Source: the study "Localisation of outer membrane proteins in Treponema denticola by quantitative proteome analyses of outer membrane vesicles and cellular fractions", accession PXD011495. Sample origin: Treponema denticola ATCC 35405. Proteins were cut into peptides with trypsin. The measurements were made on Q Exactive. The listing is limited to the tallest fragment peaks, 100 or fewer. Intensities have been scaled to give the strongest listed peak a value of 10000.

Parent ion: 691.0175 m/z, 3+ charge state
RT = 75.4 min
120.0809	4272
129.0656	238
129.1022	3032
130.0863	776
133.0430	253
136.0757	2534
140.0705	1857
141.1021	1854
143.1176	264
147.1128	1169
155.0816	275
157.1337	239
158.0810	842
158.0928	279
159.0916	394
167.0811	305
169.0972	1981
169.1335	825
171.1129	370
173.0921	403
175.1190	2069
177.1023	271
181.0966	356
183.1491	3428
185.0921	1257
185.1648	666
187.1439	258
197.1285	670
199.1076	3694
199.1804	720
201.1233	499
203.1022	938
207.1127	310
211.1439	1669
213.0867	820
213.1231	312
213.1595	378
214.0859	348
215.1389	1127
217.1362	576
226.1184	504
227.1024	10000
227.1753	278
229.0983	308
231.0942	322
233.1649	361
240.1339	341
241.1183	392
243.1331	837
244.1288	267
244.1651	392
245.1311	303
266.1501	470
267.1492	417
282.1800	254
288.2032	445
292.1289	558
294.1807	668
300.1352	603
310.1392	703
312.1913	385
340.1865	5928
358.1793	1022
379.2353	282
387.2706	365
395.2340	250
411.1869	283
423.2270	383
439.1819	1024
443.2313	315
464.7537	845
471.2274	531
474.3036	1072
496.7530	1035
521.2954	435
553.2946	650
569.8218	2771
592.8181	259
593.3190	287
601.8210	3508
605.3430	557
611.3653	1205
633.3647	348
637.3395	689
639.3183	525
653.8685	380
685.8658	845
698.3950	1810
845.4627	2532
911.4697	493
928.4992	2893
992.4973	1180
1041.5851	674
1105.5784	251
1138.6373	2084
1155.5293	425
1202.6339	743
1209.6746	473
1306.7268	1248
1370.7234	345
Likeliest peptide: ETPELMPAPIM(ox)FSHSVLR [confident]
Modified residues: oxidation on M11
Chemical formula: C92H147N23O27S2
Calculated mass: 2070.0278 Da
Precursor mass error: +1.4 ppm
Intensity explained: 49%
Backbone bonds with an ion: 13 of 17
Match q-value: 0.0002
From protein: S-adenosylmethionine synthase (metK, Q73JR4)
Location: 136-153
Species: Treponema denticola
Order not shown by the fragments: E1-T2, P3-M6
Interpreted peaks: 340.1865 (internal PEL), 120.0809 (immonium F), 601.8210 (y10²⁺), 928.4992 (y8-CH4SO), 569.8218 (y10-CH4SO²⁺), 845.4627 (y7), 1138.6373 (y10-CH4SO), 175.1190 (y1), 698.3950 (y6), 1306.7268 (y12-CH4SO), 611.3653 (y5), 992.4973 (y8), 474.3036 (y4), 496.7530 (y8²⁺), 439.1819 (b4-H2O), 358.1793 (internal PIM(ox)), 203.1022 (a2), 685.8658 (y12²⁺), 464.7537 (y8-CH4SO²⁺), 213.0867 (b2-H2O), 1202.6339 (y10), 310.1392 (b3-H2O), 637.3395 (y11²⁺), 1041.5851 (y9-CH4SO), 553.2946 (y9²⁺), 300.1352 (internal MPA), 605.3430 (y11-CH4SO²⁺), 471.2274 (internal PELM), 639.3183 (internal PELMPA), 1209.6746 (y11-CH4SO), 266.1501 (internal PAP), 288.2032 (y2), 521.2954 (y9-CH4SO²⁺), 653.8685 (y12-CH4SO²⁺), 387.2706 (y3), 1370.7234 (y12), 231.0942 (b2), 593.3190 (y10-H2O²⁺ iso1), 379.2353 (internal PAPI), 158.0928 (y1-NH3), 592.8181 (y10-H2O²⁺), 282.1800 (internal API), 1105.5784 (y9)